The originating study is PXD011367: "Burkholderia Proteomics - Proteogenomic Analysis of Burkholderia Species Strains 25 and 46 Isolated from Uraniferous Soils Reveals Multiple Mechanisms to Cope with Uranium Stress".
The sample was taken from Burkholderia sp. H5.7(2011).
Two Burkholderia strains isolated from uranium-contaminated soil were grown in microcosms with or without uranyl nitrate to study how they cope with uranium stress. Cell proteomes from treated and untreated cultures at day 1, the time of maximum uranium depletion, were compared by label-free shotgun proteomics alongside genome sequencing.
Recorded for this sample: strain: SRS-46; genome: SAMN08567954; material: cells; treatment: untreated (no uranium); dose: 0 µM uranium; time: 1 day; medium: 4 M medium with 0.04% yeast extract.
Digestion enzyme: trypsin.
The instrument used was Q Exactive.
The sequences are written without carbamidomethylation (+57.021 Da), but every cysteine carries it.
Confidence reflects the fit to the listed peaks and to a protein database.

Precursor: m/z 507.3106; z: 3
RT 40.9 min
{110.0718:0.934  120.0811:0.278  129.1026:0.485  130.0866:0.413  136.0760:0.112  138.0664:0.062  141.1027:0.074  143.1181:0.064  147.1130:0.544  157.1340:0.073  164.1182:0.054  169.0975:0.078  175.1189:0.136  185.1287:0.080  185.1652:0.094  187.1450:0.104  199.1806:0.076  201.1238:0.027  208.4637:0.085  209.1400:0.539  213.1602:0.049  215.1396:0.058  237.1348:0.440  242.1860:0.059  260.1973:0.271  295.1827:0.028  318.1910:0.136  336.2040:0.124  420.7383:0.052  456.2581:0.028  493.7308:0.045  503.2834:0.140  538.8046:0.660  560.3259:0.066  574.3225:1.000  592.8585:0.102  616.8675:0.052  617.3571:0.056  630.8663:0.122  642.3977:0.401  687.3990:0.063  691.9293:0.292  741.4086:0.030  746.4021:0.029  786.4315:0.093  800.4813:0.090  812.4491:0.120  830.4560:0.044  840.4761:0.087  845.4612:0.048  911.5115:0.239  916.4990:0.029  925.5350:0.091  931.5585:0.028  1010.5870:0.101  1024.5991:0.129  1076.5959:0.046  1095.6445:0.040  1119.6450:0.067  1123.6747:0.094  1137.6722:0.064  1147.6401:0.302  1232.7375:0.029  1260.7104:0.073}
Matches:
#1 HVVPRPATFAALLK 99%
Mass error: +4.3 ppm
Backbone bonds with an ion: 9 of 13
Marked peaks: 574.3225 b11(2+), 110.0718 imm. H, 538.8046 b10(2+), 147.1130 y1, 209.1400 a2, 129.1026 y1-18, 237.1348 b2, 130.0866 y1-17, 642.3977 y12(2+), 1147.6401 b11, 691.9293 y13(2+), 120.0811 imm. F, 260.1973 y2, 503.2834 b9(2+), 318.1910 b3-18, 336.2040 b3, 630.8663 b12(2+), 187.1450 y3(2+), 592.8585 y11(2+), 840.4761 b8-18, 185.1287 internal AL, 169.0975 internal PA, 141.1027 internal PA-28, 1260.7104 b12, 157.1340 internal AL-28, 1119.6450 a11, 687.3990 b13(2+), 242.1860 y2-18, 1076.5959 b10, 295.1827 b5(2+), 931.5585 y9